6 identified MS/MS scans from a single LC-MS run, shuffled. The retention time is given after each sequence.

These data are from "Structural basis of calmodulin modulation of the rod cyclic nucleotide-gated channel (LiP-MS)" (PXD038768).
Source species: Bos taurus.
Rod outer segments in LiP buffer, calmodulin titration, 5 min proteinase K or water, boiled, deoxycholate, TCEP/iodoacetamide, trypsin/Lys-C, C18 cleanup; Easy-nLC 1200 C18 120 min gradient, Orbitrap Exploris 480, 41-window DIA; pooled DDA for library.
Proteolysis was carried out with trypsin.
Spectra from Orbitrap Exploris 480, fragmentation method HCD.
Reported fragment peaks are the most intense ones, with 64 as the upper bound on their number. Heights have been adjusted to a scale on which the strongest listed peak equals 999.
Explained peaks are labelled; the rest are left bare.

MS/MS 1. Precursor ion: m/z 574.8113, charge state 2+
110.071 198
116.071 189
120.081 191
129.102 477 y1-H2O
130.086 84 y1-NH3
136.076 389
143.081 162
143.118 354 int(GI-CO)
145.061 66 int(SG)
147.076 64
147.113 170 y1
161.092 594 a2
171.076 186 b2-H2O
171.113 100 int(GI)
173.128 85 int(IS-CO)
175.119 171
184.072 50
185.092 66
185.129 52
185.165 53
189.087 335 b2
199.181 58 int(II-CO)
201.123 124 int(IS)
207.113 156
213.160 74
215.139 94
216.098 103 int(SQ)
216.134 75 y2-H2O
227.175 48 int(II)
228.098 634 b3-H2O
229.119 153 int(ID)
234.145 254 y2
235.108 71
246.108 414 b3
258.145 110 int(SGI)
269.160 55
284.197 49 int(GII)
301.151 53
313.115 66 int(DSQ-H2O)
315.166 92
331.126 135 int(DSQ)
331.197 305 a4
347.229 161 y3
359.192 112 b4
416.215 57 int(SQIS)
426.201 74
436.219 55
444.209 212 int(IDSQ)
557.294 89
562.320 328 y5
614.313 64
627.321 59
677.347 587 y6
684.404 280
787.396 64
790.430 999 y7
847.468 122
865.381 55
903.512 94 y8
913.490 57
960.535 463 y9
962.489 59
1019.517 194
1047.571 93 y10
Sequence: TSGIIDSQISK [confident, 99%]
Elution time: 48.8 minutes

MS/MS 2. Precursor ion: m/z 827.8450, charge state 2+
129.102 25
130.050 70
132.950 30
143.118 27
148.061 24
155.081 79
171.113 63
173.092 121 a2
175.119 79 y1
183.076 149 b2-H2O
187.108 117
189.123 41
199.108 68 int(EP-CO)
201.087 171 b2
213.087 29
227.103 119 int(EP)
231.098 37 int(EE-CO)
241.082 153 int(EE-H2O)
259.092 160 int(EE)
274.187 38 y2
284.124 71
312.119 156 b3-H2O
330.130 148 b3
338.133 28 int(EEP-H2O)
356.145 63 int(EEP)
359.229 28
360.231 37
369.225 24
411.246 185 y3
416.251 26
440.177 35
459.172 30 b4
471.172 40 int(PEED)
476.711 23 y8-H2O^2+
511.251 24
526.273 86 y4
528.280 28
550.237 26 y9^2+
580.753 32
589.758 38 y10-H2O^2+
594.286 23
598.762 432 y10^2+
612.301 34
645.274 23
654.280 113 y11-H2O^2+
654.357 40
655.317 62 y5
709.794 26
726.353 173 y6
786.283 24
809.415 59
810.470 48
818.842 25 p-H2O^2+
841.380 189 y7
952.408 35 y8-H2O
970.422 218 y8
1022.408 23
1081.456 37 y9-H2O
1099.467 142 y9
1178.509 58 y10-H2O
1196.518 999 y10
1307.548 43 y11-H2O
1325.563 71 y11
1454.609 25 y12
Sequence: EAEEPEEDAEDHVR [confident, 99%]
Elution time: 33.3 minutes

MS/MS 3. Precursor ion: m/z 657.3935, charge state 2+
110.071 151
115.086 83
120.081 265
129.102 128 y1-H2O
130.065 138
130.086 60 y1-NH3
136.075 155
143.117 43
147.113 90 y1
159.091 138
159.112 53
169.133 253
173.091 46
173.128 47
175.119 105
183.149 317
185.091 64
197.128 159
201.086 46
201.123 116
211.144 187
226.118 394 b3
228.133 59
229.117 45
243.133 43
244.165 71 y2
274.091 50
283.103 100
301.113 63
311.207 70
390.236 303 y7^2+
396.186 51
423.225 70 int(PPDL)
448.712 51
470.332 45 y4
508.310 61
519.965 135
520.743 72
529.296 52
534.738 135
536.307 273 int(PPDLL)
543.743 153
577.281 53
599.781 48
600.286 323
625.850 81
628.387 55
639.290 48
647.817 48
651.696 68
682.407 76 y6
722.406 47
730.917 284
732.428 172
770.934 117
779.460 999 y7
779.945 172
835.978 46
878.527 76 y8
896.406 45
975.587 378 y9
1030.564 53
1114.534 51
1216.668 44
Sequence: GAPLPVPPDLLPK [confident, 99%]
Elution time: 111.3 minutes

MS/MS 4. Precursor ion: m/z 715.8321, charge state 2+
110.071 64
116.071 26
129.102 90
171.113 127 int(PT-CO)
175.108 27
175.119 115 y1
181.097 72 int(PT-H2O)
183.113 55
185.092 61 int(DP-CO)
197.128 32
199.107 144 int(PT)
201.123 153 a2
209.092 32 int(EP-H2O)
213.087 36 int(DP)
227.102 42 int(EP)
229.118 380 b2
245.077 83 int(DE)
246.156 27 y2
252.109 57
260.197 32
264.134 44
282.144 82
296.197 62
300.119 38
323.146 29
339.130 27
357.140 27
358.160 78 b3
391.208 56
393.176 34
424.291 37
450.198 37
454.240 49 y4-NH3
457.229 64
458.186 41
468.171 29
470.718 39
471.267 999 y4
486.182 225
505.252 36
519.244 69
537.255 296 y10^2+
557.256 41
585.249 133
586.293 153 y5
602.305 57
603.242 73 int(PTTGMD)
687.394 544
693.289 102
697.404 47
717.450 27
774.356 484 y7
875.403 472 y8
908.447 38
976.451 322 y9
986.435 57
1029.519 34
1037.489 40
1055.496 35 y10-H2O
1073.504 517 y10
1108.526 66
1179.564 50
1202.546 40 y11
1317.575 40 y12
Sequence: LDEPTTGMDPQAR [confident, 99%]
Elution time: 47.4 minutes

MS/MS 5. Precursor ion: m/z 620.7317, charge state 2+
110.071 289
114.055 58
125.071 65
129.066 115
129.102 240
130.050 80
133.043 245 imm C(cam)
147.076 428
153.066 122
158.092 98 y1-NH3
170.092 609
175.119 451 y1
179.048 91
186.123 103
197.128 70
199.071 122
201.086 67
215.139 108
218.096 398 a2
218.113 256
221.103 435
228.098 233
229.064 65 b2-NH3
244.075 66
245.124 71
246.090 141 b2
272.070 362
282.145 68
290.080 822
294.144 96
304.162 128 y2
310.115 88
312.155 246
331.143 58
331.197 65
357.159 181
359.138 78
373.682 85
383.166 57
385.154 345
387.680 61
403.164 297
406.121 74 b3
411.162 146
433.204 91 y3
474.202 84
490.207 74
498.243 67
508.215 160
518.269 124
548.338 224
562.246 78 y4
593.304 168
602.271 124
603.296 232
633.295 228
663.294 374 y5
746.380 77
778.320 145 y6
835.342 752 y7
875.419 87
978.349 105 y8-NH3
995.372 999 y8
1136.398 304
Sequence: NMC[Carbamidomethyl]GDTEEER [confident, 99%]
Elution time: 18.2 minutes

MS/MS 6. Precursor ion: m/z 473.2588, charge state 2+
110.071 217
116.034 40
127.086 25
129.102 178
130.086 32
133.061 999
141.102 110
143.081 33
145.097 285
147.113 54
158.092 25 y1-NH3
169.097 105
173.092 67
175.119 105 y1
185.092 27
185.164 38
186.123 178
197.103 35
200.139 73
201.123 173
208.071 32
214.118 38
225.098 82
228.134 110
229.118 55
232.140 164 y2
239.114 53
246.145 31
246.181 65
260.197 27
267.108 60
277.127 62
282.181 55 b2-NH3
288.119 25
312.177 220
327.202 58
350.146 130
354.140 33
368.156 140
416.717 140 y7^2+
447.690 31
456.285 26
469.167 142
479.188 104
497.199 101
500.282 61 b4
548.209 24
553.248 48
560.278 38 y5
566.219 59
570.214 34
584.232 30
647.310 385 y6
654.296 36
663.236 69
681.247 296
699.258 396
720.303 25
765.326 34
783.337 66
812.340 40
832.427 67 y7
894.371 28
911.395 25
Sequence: IK[Carbamidomethyl]SNVDGR [probable, 90%]
Elution time: 12.2 minutes